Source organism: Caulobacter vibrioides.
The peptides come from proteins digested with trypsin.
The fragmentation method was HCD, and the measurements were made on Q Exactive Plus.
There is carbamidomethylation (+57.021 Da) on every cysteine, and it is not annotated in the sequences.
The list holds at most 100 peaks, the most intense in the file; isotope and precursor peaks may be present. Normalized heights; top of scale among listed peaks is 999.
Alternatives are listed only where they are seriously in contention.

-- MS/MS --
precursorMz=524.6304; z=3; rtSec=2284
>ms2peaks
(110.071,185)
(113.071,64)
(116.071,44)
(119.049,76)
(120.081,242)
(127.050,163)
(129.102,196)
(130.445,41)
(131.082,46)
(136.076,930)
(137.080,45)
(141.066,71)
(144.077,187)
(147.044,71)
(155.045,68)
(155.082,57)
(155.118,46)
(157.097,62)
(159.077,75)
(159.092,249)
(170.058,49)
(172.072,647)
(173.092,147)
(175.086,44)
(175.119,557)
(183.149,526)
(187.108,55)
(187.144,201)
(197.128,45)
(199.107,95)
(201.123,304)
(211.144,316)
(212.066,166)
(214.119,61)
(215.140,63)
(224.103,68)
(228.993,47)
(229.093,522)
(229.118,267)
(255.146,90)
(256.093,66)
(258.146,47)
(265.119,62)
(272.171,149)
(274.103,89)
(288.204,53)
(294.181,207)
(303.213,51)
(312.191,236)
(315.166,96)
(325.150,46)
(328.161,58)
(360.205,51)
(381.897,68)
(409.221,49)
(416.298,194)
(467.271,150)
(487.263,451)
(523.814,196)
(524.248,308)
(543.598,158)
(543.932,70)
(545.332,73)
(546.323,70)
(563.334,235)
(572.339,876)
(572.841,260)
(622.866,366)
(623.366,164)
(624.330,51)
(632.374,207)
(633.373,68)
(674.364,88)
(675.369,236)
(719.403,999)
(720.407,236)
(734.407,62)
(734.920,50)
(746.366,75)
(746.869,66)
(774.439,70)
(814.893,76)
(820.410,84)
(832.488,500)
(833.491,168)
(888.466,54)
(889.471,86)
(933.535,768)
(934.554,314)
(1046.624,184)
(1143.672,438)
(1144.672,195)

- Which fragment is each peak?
  y1 = 175.119; y2 = 303.213; y3 = 416.298; y5 = 632.374; y6 = 719.403; y6 2+ = 360.205; y7 = 832.488; y8 = 933.535; y8 2+ = 467.271; y9 = 1046.624; y10 = 1143.672; y10 2+ = 572.339; y11 2+ = 622.866; b2 = 172.072; b3 = 229.093; b4 = 328.161; y10-H2O 2+ = 563.334; b2-NH3 = 155.045; b3-NH3 = 212.066; a2 = 144.077; internal GV-CO = 129.102; internal GV = 157.097; internal PL-CO = 183.149; internal LT-CO = 187.144; internal LT-H2O = 197.128; internal TP = 199.107; internal VT = 201.123; internal PL = 211.144; internal GGV = 214.119; internal LT = 215.140; internal GVT = 258.146; internal TPL-H2O = 294.181; internal TPL = 312.191; internal GGVT = 315.166; y10 2+ isotope = 572.841; y11 2+ isotope = 623.366; y5 isotope = 633.373; y6 isotope = 720.407; y7 isotope = 833.491; y10 isotope = 1144.672

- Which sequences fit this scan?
  NGGVTPLTLSSELKR
Probability: 99%

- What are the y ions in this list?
  y1, y2, y3, y5, y6, y7, y8, y9, y10 and y11.

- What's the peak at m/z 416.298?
  m/z 416.298: y3, the last 3 residues (LKR), charge 1+.